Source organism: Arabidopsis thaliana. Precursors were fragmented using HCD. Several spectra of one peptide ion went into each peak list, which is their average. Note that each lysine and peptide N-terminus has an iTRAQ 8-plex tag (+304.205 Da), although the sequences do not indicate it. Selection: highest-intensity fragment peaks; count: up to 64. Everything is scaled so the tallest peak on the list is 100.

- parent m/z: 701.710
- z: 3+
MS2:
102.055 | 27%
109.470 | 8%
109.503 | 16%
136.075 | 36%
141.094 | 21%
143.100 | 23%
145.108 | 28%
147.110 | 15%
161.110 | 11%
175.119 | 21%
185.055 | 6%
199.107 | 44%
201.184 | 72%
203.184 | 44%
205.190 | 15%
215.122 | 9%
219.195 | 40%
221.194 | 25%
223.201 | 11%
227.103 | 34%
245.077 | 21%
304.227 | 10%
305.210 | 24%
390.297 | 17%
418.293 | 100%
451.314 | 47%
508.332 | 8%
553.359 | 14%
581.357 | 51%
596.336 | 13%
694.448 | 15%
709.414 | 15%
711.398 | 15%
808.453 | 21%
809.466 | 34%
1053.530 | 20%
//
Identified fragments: imm. E = 102.055; imm. Y = 136.075; intact tag = 305.210; a1 = 390.297; b1 = 418.293; y1 = 451.314; a2 = 553.359; b2 = 581.357; b3 = 694.448; y3 = 711.398; y4 = 808.453; b4 = 809.466; b6 = 1053.530
Peptide matches:
#1 LYLDEDELPEMK, 99%
Chemical formula: C80[13C]14H151N19[15N]2O30S; Theoretical neutral mass: 2102.1067 Da; Cleavages seen: 8 of 11; Protein's organism: Arabidopsis thaliana